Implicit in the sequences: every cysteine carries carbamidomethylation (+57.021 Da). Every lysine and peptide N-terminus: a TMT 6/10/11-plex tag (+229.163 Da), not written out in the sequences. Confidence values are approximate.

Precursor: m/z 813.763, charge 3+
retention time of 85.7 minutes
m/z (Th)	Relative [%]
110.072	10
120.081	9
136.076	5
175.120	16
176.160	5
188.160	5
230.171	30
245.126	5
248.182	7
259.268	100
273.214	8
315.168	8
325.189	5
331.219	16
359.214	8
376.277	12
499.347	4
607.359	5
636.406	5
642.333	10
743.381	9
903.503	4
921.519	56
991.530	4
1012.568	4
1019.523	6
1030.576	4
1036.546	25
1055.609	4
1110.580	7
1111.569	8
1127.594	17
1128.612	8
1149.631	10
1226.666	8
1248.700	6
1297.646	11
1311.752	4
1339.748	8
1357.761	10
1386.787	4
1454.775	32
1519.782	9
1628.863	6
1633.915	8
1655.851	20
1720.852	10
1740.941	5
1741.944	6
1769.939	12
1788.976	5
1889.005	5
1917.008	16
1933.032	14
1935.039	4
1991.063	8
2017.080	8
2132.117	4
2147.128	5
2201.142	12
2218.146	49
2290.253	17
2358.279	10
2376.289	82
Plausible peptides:
- EM[Oxidation]AETLRDVIDSNIFVVSR	probable, 90%
Modifications: oxidation on M2
Molecular formula: C102[13C]4H176N27[15N]O35S
Calculated mass: 2438.2678 Da
Matched intensity: 40%
Protein match: Global transcriptional regulator CodY (codY, P39779)
Species: Bacillus subtilis
Measured neutral mass: 2438.267 Da
Annotation:
y8: 921.519
b11-CH4SO: 1454.775
whole tag: 230.171
y9: 1036.546
b13-CH4SO: 1655.851
b8-CH4SO: 1127.594
y17-NH3: 1917.008
a1: 331.219
y1: 175.120
y10: 1149.631
b4-CH4SO: 642.333
imm F: 120.081
b5-CH4SO: 743.381
y18-CH4SO: 2017.080
b10-CH4SO: 1339.748
b9-CH4SO: 1226.666
b1: 359.214
internal SNI: 315.168
y9-NH3: 1019.523
y11: 1248.700
y2-NH3: 245.126
y5: 607.359
y8-H2O: 903.503
b7-CH4SO: 1012.568

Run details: The biological source of the sample is Bacillus subtilis PY79. Sample conditions: strain: PY79; material: mature spores; extract: high pH reversed-phase peptide fraction; fraction: 3. Proteolysis: trypsin. Instrument | Orbitrap Fusion.